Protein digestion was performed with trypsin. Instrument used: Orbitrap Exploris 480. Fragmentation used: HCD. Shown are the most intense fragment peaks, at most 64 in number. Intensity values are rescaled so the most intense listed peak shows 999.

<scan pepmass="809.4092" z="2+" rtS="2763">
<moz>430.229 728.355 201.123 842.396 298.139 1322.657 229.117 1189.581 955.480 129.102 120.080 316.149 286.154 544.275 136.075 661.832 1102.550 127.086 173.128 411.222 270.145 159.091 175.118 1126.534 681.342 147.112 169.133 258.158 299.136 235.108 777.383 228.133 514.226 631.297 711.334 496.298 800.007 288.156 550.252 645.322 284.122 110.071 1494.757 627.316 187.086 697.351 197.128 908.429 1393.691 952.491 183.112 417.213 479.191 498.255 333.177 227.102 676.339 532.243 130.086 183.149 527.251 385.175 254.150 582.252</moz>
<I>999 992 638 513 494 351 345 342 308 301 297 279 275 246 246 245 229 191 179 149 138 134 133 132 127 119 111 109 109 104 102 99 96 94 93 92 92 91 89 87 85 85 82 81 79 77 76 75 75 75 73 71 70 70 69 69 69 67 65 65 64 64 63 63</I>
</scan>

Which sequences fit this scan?
DLSLSFLNPSNPGEK
Conf.: 99%

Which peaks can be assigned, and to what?
Imm-F at 120.080, y1-H2O at 129.102, y1-NH3 at 130.086, y1 at 147.112, a2 at 201.123, LN internal at 228.133, b2 at 229.117, SF internal at 235.108, PGE internal at 284.122, a3 at 288.156, b3-H2O at 298.139, NPS internal at 299.136, b3 at 316.149, y3 at 333.177, b4-H2O at 411.222, y4 at 430.229, b5-H2O at 498.255, y5 at 544.275, PSNPGE internal at 582.252, y6 at 631.297, b6-H2O at 645.322, y7-NH3 at 711.334, y7 at 728.355, y8 at 842.396, y9 at 955.480, y10 at 1102.550, y11 at 1189.581

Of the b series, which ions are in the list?
b2 and b3.

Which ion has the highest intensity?
The signal at m/z 430.229 corresponds to y4, namely the last 4 residues (PGEK), charge 1+.

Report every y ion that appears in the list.
y1, y3, y4, y5, y6, y7, y8, y9, y10 and y11.